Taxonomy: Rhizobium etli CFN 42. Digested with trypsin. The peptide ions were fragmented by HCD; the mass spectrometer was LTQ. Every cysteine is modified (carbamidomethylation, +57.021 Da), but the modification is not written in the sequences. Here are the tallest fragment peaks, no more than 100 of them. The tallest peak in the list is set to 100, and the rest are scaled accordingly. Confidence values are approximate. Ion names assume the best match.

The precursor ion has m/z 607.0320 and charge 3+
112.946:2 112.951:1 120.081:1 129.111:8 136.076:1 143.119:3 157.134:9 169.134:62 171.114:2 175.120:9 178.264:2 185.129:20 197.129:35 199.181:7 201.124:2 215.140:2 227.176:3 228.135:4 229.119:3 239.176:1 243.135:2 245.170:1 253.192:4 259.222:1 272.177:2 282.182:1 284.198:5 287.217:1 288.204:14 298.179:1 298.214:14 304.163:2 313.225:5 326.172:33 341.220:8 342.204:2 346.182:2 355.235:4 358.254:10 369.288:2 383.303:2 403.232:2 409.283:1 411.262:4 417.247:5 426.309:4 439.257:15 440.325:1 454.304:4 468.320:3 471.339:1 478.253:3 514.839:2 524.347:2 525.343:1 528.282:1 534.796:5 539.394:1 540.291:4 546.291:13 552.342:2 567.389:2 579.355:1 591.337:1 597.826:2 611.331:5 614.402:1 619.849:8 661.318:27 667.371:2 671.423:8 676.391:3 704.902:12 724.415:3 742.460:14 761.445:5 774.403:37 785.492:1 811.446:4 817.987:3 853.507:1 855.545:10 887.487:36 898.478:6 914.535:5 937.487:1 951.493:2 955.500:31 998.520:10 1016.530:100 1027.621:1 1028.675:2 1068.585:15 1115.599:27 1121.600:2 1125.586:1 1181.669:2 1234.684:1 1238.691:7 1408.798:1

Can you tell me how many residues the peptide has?
Residues: 18.

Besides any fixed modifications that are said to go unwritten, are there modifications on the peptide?
None to report.

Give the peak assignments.
y1 +R: 175.120
y2 +I: 288.204
y3 +D: 403.232
y4 +H: 540.291
y5 +A: 611.331
y6 +L: 724.415
y7 +S: 811.446
y8 +S: 898.478
y9 +G: 955.500
y9++: 478.253
y10 +I: 1068.585
y10++: 534.796
y11 +L: 1181.669
y11++: 591.337
y12 +G: 1238.691
y12++: 619.849
y13++ +I: 676.391
y14 +G: 1408.798
y14++: 704.902
y15++ +I: 761.445
y16++ +L: 817.987
y17++ +A: 853.507
b2 +IA: 185.129
b3 +L: 298.214
b5 +IG: 468.320
y9-H2O: 937.487
a2: 157.134
a5: 440.325
int. GIG: 228.135
int. LIG: 284.198
int. IGIG: 341.220
int. ALIG: 355.235

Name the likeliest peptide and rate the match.
IALIGIGLIGSSLAHDIR
Conf.: very strong

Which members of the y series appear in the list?
y1, y2, y3, y4, y5, y6, y7, y8, y9, y10, y11, y12, y13, y14, y15, y16 and y17.

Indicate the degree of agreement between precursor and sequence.
That is an error of +0.8 ppm, since the calculated m/z is 607.0315.

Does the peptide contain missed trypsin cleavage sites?
No missed cleavages.